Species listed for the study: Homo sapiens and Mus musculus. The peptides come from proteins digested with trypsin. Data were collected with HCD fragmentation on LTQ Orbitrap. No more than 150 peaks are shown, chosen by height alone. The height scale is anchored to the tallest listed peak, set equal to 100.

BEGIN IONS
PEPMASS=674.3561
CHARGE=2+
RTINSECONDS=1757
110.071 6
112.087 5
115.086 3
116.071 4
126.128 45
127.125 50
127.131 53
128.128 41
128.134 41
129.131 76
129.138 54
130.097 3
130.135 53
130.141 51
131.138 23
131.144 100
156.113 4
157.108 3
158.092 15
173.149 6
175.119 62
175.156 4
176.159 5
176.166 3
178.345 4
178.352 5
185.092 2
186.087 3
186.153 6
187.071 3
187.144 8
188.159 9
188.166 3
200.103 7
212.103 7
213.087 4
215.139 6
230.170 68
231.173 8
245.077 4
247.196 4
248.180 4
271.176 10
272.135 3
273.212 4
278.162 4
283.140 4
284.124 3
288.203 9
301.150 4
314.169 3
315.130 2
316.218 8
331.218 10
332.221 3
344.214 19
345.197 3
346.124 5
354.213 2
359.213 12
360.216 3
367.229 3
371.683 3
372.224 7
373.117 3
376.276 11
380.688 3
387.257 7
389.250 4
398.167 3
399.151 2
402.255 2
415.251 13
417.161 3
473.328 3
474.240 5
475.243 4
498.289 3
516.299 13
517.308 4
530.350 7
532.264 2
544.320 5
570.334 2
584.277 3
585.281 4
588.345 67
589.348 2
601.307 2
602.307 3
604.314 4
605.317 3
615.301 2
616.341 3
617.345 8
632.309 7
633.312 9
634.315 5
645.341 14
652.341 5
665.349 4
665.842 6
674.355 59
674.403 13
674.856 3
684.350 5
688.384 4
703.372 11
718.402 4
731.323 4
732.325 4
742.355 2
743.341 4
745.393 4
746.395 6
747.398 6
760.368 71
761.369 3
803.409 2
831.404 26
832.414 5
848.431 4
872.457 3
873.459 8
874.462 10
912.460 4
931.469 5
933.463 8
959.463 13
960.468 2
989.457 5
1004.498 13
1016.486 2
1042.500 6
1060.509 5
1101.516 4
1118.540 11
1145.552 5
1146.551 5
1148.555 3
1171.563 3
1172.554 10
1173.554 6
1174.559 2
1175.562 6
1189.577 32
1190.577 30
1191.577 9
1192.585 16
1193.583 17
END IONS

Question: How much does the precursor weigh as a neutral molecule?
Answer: Evaluating 2 × (m/z − 1.00728) gives 1346.698 Da.

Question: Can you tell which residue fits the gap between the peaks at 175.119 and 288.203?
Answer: A difference of 113.084 is observed; it matches leucine or isoleucine (L/I), residue mass 113.084.

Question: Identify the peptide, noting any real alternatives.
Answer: [TMT6plex]-NATEDAQTLR (confident, 99%)

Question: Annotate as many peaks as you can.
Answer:
175.12: y1
288.20: y2
389.25: y3
588.35: y5
703.37: y6
933.46: y8
1004.50: y9
344.21: b1
415.25: b2
516.30: b3
645.34: b4
760.37: b5
831.40: b6
959.46: b7
1060.51: b8
157.11: y1-H2O
158.09: y1-NH3
271.18: y2-NH3
372.22: y3-NH3
570.33: y5-H2O
498.29: b3-H2O
742.36: b5-H2O
743.34: b5-NH3
1042.50: b8-H2O
316.22: a1
387.26: a2
617.35: a4
803.41: a6
931.47: a7
665.35: precursor-H2O(2+)
665.84: precursor-NH3(2+)
674.36: precursor(2+)
187.07: int DA
187.14: int TL-CO
200.10: int AQ
215.14: int TL
245.08: int ED
283.14: int AQT-H2O
301.15: int AQT
315.13: int DAQ
346.12: int TED
417.16: int ATED
112.09: imm. R-NH3
230.17: intact tag
126.13: reporter
127.13: reporter
127.13: reporter
128.13: reporter
128.13: reporter
129.13: reporter
129.14: reporter
130.14: reporter
130.14: reporter
131.14: reporter
131.14: reporter
231.17: intact tag isotope
589.35: y5 isotope
674.86: precursor(2+) isotope
761.37: b5 isotope
832.41: b6 isotope
960.47: b7 isotope

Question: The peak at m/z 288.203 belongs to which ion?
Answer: The identity of the m/z 288.203 peak is y2: the last 2 residues (LR), charge 1+.